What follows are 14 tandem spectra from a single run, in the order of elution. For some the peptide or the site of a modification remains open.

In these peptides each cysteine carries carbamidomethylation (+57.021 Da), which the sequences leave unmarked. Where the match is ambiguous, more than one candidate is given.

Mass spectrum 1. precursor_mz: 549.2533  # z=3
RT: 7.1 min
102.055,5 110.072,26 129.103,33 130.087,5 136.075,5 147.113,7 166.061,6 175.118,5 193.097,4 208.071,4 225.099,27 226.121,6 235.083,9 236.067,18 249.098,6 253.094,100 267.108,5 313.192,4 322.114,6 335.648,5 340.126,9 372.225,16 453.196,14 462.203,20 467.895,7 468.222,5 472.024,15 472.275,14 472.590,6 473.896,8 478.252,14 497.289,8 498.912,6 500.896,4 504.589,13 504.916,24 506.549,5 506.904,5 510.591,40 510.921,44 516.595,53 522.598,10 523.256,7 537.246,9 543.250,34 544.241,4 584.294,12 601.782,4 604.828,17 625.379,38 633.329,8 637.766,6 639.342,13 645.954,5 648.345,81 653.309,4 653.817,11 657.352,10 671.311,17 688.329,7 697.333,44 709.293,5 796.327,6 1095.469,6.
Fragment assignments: {"147.113": "y1 +K", "372.225": "y3 +PQ", "625.379": "y5 +PR", "313.192": "y5(2+)", "653.817": "y11(2+)", "697.333": "y12(2+) +S", "253.094": "b2 +DH", "340.126": "b3 +S", "335.648": "b6(2+) +SSR", "637.766": "b11(2+)", "129.103": "y1-H2O", "130.087": "y1-NH3", "601.782": "y10-NH3(2+)", "604.828": "y11-H3PO4(2+)", "648.345": "y12-H3PO4(2+)", "688.329": "y12-H2O(2+)", "235.083": "b2-H2O", "322.114": "b3-H2O", "462.203": "b9-H3PO4(2+)", "225.099": "a2", "516.595": "precursor-H3PO4(3+)", "543.250": "precursor-H2O(3+)", "110.072": "immonium H"}
Suggested sequence: DHSSSRPSS(ph)PRPQK
Est. probability: 85%

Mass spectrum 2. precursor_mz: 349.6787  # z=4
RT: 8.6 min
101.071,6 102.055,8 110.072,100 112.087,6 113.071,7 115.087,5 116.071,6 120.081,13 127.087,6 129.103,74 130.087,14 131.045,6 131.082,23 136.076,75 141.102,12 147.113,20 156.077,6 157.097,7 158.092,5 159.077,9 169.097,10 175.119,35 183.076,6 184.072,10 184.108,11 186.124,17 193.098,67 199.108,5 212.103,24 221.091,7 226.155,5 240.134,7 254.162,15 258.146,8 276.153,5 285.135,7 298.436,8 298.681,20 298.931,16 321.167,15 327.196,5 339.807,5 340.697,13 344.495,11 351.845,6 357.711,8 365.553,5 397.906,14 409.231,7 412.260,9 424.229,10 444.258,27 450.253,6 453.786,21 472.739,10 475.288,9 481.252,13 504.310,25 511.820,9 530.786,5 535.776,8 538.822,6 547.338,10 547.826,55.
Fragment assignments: {"147.113": "y1 +K", "276.153": "y2 +E", "475.288": "y4 +AK", "424.229": "y7(2+) +DEK", "481.252": "y8(2+) +N", "321.167": "y8(3+)", "530.786": "y9(2+) +V", "221.091": "b2 +GY", "129.103": "y1-H2O", "130.087": "y1-NH3", "258.146": "y2-H2O", "357.711": "y6-H2O(2+)", "472.739": "y8-NH3(2+)", "193.098": "a2", "102.055": "immonium E", "136.076": "immonium Y"}
Suggested sequence: GYNVNDEKAKEK picked at isotope +1
Est. probability: 99%

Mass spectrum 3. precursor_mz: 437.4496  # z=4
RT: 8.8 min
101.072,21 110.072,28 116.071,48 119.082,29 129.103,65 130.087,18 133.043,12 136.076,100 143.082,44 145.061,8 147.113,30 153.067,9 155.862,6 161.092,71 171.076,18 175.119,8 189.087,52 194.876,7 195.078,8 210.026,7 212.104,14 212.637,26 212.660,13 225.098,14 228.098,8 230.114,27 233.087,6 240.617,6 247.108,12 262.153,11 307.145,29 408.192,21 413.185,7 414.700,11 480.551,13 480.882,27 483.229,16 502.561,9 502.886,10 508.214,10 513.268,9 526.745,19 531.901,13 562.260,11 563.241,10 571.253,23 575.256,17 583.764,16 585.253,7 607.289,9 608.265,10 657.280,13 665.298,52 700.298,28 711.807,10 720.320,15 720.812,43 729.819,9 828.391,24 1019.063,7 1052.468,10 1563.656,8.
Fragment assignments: {"147.113": "y1 +K", "307.145": "y2 +C", "408.192": "y3 +T", "571.253": "y4 +Y", "700.298": "y5 +E", "828.391": "y6 +K", "414.700": "y6(2+)", "483.229": "y7(2+) +H", "526.745": "y8(2+) +S", "583.764": "y9(2+) +N", "665.298": "y10(2+) +Y", "189.087": "b2 +TS", "480.882": "b12(3+)", "129.103": "y1-H2O", "130.087": "y1-NH3", "575.256": "y9-NH3(2+)", "720.320": "y11-H2O(2+)", "171.076": "b2-H2O", "563.241": "b5-H2O", "161.092": "a2", "212.104": "internal TQ-H2O", "225.098": "internal SH", "230.114": "internal TQ", "101.072": "immonium Q", "110.072": "immonium H", "133.043": "immonium C(cam)", "136.076": "immonium Y"}
Suggested sequence: TSTQYNSHKEYTCK
Est. probability: 99%

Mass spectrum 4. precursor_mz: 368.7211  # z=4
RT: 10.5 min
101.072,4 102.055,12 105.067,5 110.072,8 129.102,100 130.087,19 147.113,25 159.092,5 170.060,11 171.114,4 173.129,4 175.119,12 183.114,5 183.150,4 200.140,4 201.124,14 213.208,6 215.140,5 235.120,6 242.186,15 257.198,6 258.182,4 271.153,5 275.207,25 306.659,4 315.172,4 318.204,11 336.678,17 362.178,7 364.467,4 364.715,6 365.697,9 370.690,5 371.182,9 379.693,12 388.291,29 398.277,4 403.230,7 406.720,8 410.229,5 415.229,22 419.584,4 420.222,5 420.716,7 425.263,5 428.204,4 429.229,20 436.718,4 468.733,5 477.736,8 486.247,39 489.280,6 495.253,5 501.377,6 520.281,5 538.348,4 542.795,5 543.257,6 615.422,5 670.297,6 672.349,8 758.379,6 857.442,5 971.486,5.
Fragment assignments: {"147.113": "y1 +K", "275.207": "y2 +K", "388.291": "y3 +L", "501.377": "y4 +L", "615.422": "y5 +N", "171.114": "b2 +GL", "857.442": "b9", "429.229": "b9(2+)", "971.486": "b10 +N", "486.247": "b10(2+)", "542.795": "b11(2+) +L", "129.102": "y1-H2O", "130.087": "y1-NH3", "257.198": "y2-H2O", "258.182": "y2-NH3", "495.253": "b6-CH4SO", "420.222": "b9-H2O(2+)", "420.716": "b9-NH3(2+)", "477.736": "b10-NH3(2+)", "364.467": "precursor-NH3(4+)", "364.715": "precursor-NH3(4+) isotope"}
Suggested sequence: GLPSGM(ox)KGLNLLKK
Est. probability: 25%
Also possible: GLP(ox)SGMKGLNLLKK (15%)

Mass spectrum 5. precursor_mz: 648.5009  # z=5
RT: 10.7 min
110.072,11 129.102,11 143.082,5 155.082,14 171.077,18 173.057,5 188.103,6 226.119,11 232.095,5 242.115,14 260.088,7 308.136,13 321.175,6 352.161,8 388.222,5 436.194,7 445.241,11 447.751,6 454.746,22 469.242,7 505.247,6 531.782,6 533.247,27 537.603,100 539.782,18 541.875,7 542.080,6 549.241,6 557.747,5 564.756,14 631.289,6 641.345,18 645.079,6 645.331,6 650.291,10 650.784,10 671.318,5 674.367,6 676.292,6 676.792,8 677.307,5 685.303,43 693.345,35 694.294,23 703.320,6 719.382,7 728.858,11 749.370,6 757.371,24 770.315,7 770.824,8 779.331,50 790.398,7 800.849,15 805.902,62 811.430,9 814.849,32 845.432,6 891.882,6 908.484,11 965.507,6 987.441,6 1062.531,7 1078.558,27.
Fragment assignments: {"388.222": "y4", "445.241": "y5 +G", "811.430": "y9", "908.484": "y10 +P", "454.746": "y10(2+)", "965.507": "y11 +G", "1078.558": "y12 +P(ox)", "539.782": "y12(2+)", "693.345": "y15(2+) +P(ox)GH", "728.858": "y16(2+) +A", "757.371": "y17(2+) +G", "505.247": "y17(3+)", "805.902": "y18(2+) +P", "537.603": "y18(3+)", "173.057": "b2 +DG", "260.088": "b3 +S", "650.784": "b14(2+)", "694.294": "b15(2+) +S", "779.331": "b17(2+) +P(ox)G", "814.849": "b18(2+) +A", "891.882": "b20(2+) +PG", "129.102": "y1-H2O", "770.824": "b17-NH3(2+)", "232.095": "a3", "143.082": "internal P(ox)G-CO", "155.082": "internal PG", "171.077": "internal P(ox)G", "226.119": "internal GAP", "242.115": "internal P(ox)GA", "308.136": "internal P(ox)GH", "533.247": "internal PGAP(ox)GH", "110.072": "immonium H"}
Suggested sequence: DGSP(ox)GGKGDRGENGSP(ox)GAPGAP(ox)GHP(ox)GPP(ox)GPVGP(ox)AGK
Est. probability: 30%

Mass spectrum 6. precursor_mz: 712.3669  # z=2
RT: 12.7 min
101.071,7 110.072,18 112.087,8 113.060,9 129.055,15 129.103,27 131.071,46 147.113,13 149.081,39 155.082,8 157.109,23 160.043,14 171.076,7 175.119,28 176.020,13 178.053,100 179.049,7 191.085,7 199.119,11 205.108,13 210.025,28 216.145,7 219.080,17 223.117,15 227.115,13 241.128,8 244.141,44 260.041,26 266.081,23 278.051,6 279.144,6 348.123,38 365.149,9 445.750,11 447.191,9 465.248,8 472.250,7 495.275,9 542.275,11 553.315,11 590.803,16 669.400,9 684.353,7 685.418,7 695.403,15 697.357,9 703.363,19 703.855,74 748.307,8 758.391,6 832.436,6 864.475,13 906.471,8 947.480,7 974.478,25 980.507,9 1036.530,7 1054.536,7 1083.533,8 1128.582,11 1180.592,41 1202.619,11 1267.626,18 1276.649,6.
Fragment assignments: {"175.119": "y1 +R", "1083.533": "y10", "542.275": "y10(2+)", "1180.592": "y11 +P", "590.803": "y11(2+)", "1267.626": "y12 +S", "244.141": "b2 +RS", "157.109": "y1-H2O", "684.353": "y6-NH3", "227.115": "b2-NH3", "216.145": "a2", "703.363": "precursor-H2O(2+)", "703.855": "precursor-NH3(2+)", "101.071": "immonium Q", "112.087": "immonium R-NH3"}
Suggested sequence: RSPPPGMGLNQNR
Est. probability: 45%

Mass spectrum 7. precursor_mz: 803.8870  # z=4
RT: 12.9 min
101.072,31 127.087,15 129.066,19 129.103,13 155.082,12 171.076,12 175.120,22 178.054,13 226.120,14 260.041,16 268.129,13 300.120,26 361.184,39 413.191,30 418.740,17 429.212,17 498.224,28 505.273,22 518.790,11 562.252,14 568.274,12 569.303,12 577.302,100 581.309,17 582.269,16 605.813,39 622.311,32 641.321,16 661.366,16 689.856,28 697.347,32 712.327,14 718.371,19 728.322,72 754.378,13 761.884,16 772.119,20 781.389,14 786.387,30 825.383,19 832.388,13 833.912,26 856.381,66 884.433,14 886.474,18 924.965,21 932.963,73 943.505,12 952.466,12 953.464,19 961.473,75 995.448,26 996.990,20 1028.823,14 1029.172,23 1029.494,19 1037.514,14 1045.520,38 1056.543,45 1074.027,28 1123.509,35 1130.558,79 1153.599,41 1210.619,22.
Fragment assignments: none made
Suggested sequence: unidentified

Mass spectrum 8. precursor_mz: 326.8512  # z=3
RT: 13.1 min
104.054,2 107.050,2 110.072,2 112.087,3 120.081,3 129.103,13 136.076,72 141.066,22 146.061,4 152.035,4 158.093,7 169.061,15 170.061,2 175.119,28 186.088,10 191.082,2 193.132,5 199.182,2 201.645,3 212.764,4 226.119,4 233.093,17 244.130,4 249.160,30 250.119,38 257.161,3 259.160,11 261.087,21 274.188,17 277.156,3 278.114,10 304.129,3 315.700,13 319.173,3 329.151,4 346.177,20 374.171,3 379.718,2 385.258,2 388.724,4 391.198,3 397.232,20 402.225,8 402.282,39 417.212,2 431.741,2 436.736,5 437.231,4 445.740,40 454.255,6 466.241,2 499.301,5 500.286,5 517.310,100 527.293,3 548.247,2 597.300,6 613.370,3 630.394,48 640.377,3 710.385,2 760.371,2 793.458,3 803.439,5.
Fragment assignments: {"175.119": "y1 +R", "274.188": "y2 +V", "402.282": "y3 +K", "201.645": "y3(2+)", "517.310": "y4 +D", "259.160": "y4(2+)", "630.394": "y5 +I", "315.700": "y5(2+)", "793.458": "y6 +Y", "397.232": "y6(2+)", "454.255": "y7(2+) +N", "186.088": "b2 +AN", "257.161": "y2-NH3", "385.258": "y3-NH3", "193.132": "y3-NH3(2+)", "499.301": "y4-H2O", "500.286": "y4-NH3", "613.370": "y5-NH3", "388.724": "y6-NH3(2+)", "445.740": "y7-NH3(2+)", "169.061": "b2-NH3", "158.093": "a2", "244.130": "internal DK", "249.160": "internal YI-CO", "250.119": "internal NY-CO", "277.156": "internal YI", "278.114": "internal NY", "391.198": "internal NYI", "112.087": "immonium R-NH3", "136.076": "immonium Y"}
Suggested sequence: ANYIDKVR
Est. probability: 85%
Also possible: ANYLDKVR (15%)

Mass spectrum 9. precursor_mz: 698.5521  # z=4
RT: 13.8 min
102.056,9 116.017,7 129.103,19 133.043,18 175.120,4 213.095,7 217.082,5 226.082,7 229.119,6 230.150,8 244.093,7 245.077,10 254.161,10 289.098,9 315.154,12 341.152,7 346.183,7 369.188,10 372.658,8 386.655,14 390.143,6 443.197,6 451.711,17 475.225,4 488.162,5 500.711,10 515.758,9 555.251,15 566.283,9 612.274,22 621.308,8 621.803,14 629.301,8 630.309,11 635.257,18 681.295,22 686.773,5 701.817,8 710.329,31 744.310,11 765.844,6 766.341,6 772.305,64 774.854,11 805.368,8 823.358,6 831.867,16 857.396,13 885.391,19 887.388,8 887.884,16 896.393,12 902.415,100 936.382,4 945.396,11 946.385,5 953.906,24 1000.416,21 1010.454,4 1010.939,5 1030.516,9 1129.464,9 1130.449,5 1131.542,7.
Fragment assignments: none made
Suggested sequence: no peptide assigned

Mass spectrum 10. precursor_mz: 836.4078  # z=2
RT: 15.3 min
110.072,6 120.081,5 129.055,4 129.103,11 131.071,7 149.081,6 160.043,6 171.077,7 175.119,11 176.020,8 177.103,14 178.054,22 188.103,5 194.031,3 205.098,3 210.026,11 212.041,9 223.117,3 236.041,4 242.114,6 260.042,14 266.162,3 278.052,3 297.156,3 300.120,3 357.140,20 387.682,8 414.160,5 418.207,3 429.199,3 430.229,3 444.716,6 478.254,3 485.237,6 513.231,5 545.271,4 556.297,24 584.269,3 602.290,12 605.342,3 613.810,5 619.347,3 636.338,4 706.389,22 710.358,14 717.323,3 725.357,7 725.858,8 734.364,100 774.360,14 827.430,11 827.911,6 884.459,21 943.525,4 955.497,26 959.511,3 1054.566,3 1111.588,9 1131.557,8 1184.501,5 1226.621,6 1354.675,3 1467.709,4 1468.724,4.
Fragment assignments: {"175.119": "y1 +R", "545.271": "y5", "602.290": "y6 +G", "827.430": "y8 +PK", "884.459": "y9 +G", "955.497": "y10 +A", "478.254": "y10(2+)", "1054.566": "y11 +V", "1111.588": "y12 +G", "556.297": "y12(2+)", "1226.621": "y13 +D", "613.810": "y13(2+)", "1354.675": "y15 +GA", "1467.709": "y16 +P(ox)", "734.364": "y16(2+)", "205.098": "b2 +GF", "717.323": "b8", "725.357": "y16-H2O(2+)", "177.103": "a2", "171.077": "internal P(ox)G", "242.114": "internal P(ox)GA", "357.140": "internal P(ox)GAD", "414.160": "internal P(ox)GADG", "513.231": "internal P(ox)GADGV", "120.081": "immonium F", "725.858": "y16-H2O(2+) isotope", "1468.724": "y16 isotope"}
Suggested sequence: GFP(ox)GADGVAGPKGP(ox)AGER
Est. probability: 75%

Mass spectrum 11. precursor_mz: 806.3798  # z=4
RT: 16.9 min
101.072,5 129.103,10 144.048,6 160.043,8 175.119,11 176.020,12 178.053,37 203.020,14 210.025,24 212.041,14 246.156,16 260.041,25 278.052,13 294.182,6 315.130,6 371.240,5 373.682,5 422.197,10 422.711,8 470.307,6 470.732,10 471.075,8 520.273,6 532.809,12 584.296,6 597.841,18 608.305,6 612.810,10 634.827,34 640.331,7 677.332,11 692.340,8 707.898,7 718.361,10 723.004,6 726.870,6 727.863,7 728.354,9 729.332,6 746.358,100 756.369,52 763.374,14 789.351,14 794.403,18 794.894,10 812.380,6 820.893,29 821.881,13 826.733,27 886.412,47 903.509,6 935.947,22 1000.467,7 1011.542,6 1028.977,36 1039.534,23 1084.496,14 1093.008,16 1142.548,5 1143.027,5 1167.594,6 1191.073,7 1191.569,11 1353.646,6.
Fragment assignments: none made
Suggested sequence: none found

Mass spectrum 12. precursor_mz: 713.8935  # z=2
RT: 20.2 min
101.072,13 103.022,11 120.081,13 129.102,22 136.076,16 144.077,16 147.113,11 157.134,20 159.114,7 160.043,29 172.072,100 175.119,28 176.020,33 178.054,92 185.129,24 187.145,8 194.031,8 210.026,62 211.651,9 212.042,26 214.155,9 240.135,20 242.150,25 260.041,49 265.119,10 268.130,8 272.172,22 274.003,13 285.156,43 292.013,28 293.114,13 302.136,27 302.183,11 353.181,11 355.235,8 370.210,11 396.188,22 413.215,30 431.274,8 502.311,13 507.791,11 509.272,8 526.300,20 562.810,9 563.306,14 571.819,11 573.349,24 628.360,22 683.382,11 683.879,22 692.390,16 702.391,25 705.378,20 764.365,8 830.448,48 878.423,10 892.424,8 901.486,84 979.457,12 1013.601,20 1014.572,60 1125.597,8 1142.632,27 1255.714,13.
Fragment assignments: {"175.119": "y1 +R", "431.274": "y3 +QK", "502.311": "y4 +A", "573.349": "y5 +A", "702.391": "y6 +E", "830.448": "y7 +Q", "901.486": "y8 +A", "1014.572": "y9 +L", "507.791": "y9(2+)", "1142.632": "y10 +Q", "571.819": "y10(2+)", "1255.714": "y11 +L", "628.360": "y11(2+)", "172.072": "b1 +(carb)-Q", "285.156": "b2 +L", "413.215": "b3 +Q", "526.300": "b4 +L", "1125.597": "y10-NH3", "562.810": "y10-H2O(2+)", "563.306": "y10-NH3(2+)", "268.130": "b2-NH3", "396.188": "b3-NH3", "509.272": "b4-NH3", "144.077": "a1", "705.378": "precursor-NH3(2+)", "157.134": "internal LA-CO", "185.129": "internal LA", "214.155": "internal LQ-CO", "242.150": "internal LQ", "355.235": "internal LQL", "101.072": "immonium Q"}
Suggested sequence: (carb)-QLQLAQEAAQKR
Est. probability: 85%

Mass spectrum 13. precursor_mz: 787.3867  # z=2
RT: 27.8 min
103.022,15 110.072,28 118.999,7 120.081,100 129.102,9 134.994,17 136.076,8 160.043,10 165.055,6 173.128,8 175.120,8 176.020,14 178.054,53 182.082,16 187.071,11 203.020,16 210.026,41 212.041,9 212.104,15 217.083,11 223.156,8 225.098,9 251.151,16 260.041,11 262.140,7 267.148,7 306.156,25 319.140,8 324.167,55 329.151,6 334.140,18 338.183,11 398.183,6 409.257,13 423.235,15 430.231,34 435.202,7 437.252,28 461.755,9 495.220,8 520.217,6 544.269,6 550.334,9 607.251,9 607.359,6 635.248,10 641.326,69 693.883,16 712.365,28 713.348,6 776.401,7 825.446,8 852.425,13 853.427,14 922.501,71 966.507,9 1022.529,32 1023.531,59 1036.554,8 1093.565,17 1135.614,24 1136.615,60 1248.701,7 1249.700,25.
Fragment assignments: none made
Suggested sequence: unassigned

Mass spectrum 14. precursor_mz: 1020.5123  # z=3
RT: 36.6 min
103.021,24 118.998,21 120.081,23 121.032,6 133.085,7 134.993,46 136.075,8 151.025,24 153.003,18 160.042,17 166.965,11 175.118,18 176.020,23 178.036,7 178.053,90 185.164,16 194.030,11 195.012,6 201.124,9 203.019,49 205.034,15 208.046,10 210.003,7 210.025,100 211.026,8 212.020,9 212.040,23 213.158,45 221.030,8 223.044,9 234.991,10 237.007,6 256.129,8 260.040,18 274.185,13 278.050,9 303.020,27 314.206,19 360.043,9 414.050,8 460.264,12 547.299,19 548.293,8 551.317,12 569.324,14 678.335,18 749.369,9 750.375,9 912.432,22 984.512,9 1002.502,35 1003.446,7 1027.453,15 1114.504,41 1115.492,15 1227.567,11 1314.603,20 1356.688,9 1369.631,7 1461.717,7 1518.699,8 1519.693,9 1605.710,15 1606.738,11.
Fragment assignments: none made
Suggested sequence: unknown

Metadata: The sample was sourced from Homo sapiens. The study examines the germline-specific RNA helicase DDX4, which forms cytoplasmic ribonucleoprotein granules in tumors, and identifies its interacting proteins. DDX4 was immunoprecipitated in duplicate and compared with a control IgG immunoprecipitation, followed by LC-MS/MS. Immunoprecipitation with anti-DDX4 or control IgG; peptides separated on a 15 cm C18 nano-column with a 40 min gradient on Easy-nLC1200 coupled to Q Exactive HF, data-dependent top-10 HCD. The sample: treatment: anti-DDX4 immunoprecipitation; extract: immunoprecipitate. Proteins were subjected to digestion with trypsin. Precursors were fragmented using HCD.